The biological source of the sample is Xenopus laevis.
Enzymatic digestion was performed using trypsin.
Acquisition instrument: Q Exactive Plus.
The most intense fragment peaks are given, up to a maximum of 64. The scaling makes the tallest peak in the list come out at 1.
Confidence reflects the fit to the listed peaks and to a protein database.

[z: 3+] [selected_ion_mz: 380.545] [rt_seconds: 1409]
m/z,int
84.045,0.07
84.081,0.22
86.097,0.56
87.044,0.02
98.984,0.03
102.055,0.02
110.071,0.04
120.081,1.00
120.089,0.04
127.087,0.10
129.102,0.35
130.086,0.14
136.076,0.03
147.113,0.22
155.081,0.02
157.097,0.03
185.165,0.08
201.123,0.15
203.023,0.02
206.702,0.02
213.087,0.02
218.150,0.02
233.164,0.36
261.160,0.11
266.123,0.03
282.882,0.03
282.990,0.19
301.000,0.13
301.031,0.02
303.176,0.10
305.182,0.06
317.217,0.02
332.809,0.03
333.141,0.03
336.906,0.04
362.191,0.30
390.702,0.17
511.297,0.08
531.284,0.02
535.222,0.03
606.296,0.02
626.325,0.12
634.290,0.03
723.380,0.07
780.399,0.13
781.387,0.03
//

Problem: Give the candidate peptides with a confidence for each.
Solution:
- FLVGPDGHAVK, 0.99

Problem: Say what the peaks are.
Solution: 84.081 Imm-K-NH3; 86.097 Imm-L/I; 110.071 Imm-H; 120.081 Imm-F; 127.087 GP-CO internal; 129.102 y1-H2O; 130.086 y1-NH3; 147.113 y1; 155.081 GP internal; 157.097 VG internal; 213.087 PD internal; 233.164 a2; 261.160 b2; 266.123 GHA internal; 317.217 y3; 362.191 y7++; 390.702 y8++; 511.297 y5; 626.325 y6; 723.380 y7; 780.399 y8

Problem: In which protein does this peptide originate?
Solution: Glutathione peroxidase (gpx3.S, A0A8J0PX46), residues 190 to 200; number of other genes with the same peptide: 1.

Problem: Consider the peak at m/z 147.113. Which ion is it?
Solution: At m/z 147.113: y1, corresponding to the last residue (K), charge 1+.

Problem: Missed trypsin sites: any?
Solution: No site was missed.

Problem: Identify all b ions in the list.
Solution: b2.